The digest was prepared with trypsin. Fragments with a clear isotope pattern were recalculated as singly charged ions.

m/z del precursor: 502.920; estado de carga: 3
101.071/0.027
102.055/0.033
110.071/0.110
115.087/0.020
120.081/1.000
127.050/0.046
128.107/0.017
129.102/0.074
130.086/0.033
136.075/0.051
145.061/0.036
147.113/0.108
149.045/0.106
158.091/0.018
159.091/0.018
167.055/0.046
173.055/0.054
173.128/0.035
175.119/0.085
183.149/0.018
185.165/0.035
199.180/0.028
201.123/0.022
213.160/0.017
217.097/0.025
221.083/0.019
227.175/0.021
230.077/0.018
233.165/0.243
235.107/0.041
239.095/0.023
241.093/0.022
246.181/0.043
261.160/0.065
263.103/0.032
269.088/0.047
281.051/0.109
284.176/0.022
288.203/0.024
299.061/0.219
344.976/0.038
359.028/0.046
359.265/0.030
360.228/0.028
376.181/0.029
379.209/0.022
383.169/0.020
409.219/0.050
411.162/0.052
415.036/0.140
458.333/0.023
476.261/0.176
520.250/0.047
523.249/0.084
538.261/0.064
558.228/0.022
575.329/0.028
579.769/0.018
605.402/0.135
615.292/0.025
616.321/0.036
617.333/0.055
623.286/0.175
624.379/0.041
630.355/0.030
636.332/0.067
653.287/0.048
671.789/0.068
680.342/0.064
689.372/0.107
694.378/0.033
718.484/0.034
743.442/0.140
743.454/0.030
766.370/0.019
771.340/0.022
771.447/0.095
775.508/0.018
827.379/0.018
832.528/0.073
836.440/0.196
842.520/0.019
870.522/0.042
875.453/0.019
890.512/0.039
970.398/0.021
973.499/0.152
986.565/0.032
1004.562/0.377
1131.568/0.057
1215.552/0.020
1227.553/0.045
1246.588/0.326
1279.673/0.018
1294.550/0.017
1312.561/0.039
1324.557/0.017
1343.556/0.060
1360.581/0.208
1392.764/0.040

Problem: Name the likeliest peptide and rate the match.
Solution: FLDSAHFNVPFGR
How sure: 99%

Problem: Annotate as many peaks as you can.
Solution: 110.071 (immonium H); 120.081 (immonium F); 158.091 (y1-NH3+); 175.119 (y1+); 233.165 (a2+); 261.160 (b2+); 379.209 (y3+); 411.162 (internal DSAH); 476.261 (y4+); 575.329 (y5+); 615.292 (y11-NH3++); 680.342 (y12++); 689.372 (y6+); 836.440 (y7+); 973.499 (y8+); 1131.568 (y10+); 1246.588 (y11+)

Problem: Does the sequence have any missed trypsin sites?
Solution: Missed cleavages: none.

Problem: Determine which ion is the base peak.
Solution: m/z 120.081, ion immonium F, the immonium ion of phenylalanine.